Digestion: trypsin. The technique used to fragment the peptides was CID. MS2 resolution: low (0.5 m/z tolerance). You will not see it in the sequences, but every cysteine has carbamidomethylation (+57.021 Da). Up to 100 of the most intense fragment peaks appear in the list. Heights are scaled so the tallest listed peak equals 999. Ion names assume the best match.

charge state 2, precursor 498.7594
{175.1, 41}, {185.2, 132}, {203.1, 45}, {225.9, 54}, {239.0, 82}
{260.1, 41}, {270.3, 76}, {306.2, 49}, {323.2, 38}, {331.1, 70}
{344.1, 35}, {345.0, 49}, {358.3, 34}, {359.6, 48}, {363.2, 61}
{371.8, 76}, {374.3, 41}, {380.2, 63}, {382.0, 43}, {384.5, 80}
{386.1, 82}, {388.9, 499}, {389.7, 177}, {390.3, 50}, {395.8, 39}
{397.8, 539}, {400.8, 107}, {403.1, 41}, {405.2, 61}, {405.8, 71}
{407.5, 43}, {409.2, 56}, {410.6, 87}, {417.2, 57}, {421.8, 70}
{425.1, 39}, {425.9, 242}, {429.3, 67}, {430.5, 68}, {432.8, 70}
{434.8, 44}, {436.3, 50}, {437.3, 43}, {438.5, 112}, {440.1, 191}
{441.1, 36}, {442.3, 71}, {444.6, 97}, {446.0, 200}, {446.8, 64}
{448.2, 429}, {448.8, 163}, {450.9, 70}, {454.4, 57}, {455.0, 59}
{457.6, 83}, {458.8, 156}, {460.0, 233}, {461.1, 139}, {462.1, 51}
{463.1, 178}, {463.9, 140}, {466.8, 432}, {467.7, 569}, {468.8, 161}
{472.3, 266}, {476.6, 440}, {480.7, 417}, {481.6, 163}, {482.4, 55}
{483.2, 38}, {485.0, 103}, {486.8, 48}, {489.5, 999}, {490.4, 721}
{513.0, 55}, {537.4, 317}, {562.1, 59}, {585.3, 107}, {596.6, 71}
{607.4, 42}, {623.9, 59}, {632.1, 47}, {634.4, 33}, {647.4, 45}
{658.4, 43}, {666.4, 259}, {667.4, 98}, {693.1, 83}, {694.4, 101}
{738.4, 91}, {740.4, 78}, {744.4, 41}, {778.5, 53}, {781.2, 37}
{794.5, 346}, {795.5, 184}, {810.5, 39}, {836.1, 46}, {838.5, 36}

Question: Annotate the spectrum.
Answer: y3 at 390.3; y4 at 537.4; y5 at 666.4; y6 at 794.5; y6 2+ at 397.8; y7 2+ at 448.2; b2 at 203.1; b3 at 331.1; b5 at 607.4; b6 at 694.4; b2-H2O at 185.2; b4-H2O at 442.3; prec-H2O 2+ at 489.5; y5 13C at 667.4; y6 13C at 795.5

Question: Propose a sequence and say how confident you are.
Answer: TTQEFSKR (99%)

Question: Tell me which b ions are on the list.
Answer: b2, b3, b5 and b6.

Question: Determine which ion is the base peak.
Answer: The ion observed at m/z 489.5 is prec-H2O 2+. It represents the whole peptide after loss of water.